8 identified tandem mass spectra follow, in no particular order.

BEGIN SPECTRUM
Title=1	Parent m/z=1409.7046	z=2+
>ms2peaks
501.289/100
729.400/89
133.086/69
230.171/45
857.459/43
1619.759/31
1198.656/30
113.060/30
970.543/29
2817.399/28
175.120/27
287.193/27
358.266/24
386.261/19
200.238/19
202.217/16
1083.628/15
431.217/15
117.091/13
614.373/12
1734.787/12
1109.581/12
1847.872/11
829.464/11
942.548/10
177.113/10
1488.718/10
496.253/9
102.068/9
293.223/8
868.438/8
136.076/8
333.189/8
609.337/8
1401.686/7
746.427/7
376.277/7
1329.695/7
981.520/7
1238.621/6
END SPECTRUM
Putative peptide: (tmt)-GVDLDQLLDMSYEQLMQLYSAR with an M+1 precursor (firm, 99%)
Peak labels: 175.120 y1 | 333.189 y3 | 496.253 y4 | 609.337 y5 | 868.438 y7 | 981.520 y8 | 1109.581 y9 | 1238.621 y10 | 1401.686 y11 | 1488.718 y12 | 1619.759 y13 | 1734.787 y14 | 1847.872 y15 | 287.193 b1 | 386.261 b2 | 501.289 b3 | 614.373 b4 | 729.400 b5 | 857.459 b6 | 970.543 b7 | 1083.628 b8 | 1198.656 b9 | 1329.695 b10 | 358.266 a2 | 829.464 a6 | 942.548 a7 | 2817.399 precursor | 136.076 immonium Y | 230.171 whole tag

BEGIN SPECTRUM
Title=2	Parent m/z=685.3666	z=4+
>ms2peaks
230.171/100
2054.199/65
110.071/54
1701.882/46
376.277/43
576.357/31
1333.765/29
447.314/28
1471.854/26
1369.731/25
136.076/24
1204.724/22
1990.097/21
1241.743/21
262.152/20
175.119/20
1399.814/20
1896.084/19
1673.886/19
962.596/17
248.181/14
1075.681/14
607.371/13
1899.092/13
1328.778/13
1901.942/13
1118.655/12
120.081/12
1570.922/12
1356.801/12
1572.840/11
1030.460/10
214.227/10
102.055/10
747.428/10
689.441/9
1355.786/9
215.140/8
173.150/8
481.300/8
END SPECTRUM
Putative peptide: (tmt)-IFQEHK(tmt)NC(cam)GEMSEIEAK(tmt) with an M+1 precursor (good, 90%)
Peak labels: 376.277 y1 | 447.314 y2 | 576.357 y3 | 689.441 y4 | 747.428 b4 | 1241.743 b6 | 1355.786 b7 | 1572.840 b9 | 1701.882 b10 | 1901.942 b12-H2O | 1673.886 a10 | 102.055 immonium E | 110.071 immonium H | 120.081 immonium F | 230.171 whole tag | 1356.801 b7 13C

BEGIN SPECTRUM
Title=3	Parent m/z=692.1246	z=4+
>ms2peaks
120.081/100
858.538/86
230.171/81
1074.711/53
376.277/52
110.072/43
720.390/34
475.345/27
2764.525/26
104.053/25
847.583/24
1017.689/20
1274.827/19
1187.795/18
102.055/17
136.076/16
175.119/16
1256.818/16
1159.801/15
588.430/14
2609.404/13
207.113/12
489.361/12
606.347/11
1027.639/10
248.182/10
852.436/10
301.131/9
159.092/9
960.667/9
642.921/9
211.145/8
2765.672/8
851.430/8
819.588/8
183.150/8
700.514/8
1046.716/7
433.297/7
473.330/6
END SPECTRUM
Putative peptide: (tmt)-FTQNMMMPIIHYPNEVIVK(tmt) with an M+2 precursor (good, 90%)
Peak labels: 376.277 y1 | 475.345 y2 | 588.430 y3 | 1027.639 y7 | 606.347 b3 | 720.390 b4 | 851.430 b5 | 102.055 immonium E | 104.053 immonium M | 110.072 immonium H | 120.081 immonium F | 136.076 immonium Y | 230.171 whole tag | 852.436 b5 13C

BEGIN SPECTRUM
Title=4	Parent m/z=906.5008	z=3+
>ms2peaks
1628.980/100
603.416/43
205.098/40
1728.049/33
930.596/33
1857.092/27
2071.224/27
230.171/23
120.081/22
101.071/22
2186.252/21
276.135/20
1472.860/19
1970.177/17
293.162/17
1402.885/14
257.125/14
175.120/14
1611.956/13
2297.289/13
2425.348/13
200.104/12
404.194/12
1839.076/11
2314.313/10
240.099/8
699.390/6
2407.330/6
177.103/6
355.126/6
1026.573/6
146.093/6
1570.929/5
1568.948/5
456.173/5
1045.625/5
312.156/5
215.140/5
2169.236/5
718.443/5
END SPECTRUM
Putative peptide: FGAQQDTIEVPEK(tmt)DLVDK(tmt)AR (firm, 99%)
Peak labels: 175.120 y1 | 603.416 y3 | 718.443 y4 | 930.596 y6 | 1045.625 y7 | 1402.885 y8 | 1628.980 y10 | 1728.049 y11 | 1857.092 y12 | 1970.177 y13 | 2071.224 y14 | 2186.252 y15 | 2314.313 y16 | 205.098 b2 | 276.135 b3 | 404.194 b4 | 1611.956 y10-NH3 | 1839.076 y12-H2O | 2169.236 y15-NH3 | 2297.289 y16-NH3 | 2425.348 y17-NH3 | 177.103 a2 | 200.104 internal AQ | 215.140 internal TI | 257.125 internal QQ | 699.390 internal PEK(tmt)D | 101.071 immonium Q | 120.081 immonium F | 230.171 whole tag

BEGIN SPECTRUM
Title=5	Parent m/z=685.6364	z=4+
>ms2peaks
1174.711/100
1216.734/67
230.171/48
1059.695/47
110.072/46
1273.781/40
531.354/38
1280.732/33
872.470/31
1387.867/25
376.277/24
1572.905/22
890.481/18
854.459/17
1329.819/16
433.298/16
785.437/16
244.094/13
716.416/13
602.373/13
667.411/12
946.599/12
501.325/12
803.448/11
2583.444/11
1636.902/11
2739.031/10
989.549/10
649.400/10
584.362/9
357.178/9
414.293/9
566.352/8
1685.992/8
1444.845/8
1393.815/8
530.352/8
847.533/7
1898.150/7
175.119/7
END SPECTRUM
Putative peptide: (tmt)-LASTNSSVLGADLPSSM(ox)K(tmt)EK(tmt) with an M+1 precursor (good, 90%) / (tmt)-LASTNSSVLGADLP(ox)SSMK(tmt)EK(tmt) with an M+1 precursor (speculative, 10%)
The fragments leave the site open.
Peak labels, taking the likeliest candidate: 376.277 y1 | 1280.732 y7 | 1393.815 y8 | 1636.902 y11 | 414.293 b2 | 501.325 b3 | 602.373 b4 | 716.416 b5 | 803.448 b6 | 890.481 b7 | 989.549 b8 | 1216.734 y7-CH4SO | 1329.819 y8-CH4SO | 1444.845 y9-CH4SO | 1572.905 y11-CH4SO | 1685.992 y12-CH4SO | 584.362 b4-H2O | 785.437 b6-H2O | 872.470 b7-H2O | 244.094 internal GAD | 357.178 internal LGAD | 230.171 whole tag

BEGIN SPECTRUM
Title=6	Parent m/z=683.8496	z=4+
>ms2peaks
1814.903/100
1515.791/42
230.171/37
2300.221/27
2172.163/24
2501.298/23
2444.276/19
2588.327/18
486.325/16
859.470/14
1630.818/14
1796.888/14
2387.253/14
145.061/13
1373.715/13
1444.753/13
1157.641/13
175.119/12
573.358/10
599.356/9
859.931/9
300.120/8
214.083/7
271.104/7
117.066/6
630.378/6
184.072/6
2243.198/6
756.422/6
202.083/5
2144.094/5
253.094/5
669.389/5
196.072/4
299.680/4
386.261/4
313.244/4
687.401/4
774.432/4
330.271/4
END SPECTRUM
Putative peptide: GSSGGSGAK(tmt)PSDAASEAARPATSTLNR (firm, 99%)
Peak labels: 175.119 y1 | 859.470 y8 | 1157.641 y11 | 1373.715 y13 | 1444.753 y14 | 1515.791 y15 | 1630.818 y16 | 1814.903 y18 | 2172.163 y19 | 2243.198 y20 | 2300.221 y21 | 2387.253 y22 | 2444.276 y23 | 2501.298 y24 | 2588.327 y25 | 145.061 b2 | 1796.888 y18-H2O | 214.083 b3-H2O | 271.104 b4-H2O | 117.066 a2 | 184.072 internal SGG-H2O | 202.083 internal SGG | 300.120 internal PSD | 486.325 internal GAK(tmt) | 573.358 internal SGAK(tmt) | 230.171 whole tag

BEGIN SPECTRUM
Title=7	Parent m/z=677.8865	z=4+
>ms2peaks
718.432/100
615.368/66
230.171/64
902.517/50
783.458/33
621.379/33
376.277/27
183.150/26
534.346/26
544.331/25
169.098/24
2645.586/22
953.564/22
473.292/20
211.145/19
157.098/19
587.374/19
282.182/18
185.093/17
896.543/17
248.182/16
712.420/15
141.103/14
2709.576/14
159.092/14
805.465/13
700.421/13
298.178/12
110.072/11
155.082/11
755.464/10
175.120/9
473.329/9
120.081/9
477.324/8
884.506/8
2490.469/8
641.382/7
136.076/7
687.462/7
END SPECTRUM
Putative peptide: K(tmt)DAAPALGPLSSSPLATPSPSGTK(tmt) (firm, 98%)
Peak labels: 376.277 y1 | 477.324 y2 | 534.346 y3 | 621.379 y4 | 718.432 y5 | 805.465 y6 | 902.517 y7 | 473.292 b2 | 544.331 b3 | 615.368 b4 | 712.420 b5 | 783.458 b6 | 896.543 b7 | 953.564 b8 | 700.421 y5-H2O | 884.506 y7-H2O | 587.374 a4 | 755.464 a6 | 141.103 internal AP-CO | 155.082 internal GP | 157.098 internal SP-CO | 169.098 internal AP | 183.150 internal PL-CO | 185.093 internal SP | 211.145 internal PL | 282.182 internal PAL | 298.178 internal PLS | 230.171 whole tag

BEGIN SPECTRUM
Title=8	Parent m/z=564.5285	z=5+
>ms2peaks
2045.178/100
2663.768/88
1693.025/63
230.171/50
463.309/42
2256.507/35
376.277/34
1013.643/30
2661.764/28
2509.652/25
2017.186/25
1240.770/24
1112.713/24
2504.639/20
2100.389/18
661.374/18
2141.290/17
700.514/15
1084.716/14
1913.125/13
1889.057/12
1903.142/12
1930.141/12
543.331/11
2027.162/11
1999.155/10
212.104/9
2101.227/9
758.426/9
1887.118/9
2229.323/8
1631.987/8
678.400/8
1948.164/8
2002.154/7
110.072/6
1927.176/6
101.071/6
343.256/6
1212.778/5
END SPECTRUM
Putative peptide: (tmt)-IK(tmt)PESVQPHRPTTNPNTSK(tmt) (firm, 99%)
Peak labels: 376.277 y1 | 463.309 y2 | 678.400 y4 | 343.256 b1 | 700.514 b2 | 1013.643 b5 | 1112.713 b6 | 1240.770 b7 | 1930.141 b13 | 661.374 y4-NH3 | 758.426 y5-NH3 | 2027.162 b14-NH3 | 1084.716 a6 | 1212.778 a7 | 101.071 immonium Q | 110.072 immonium H | 230.171 whole tag

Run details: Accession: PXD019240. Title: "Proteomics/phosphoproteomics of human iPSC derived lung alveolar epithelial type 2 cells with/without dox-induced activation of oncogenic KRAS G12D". Organism of origin: Homo sapiens. Protease for the digest: trypsin. Mass spectrometer used: Q Exactive HF-X. Fragment peaks have been charge-reduced to 1+ wherever their charge could be determined.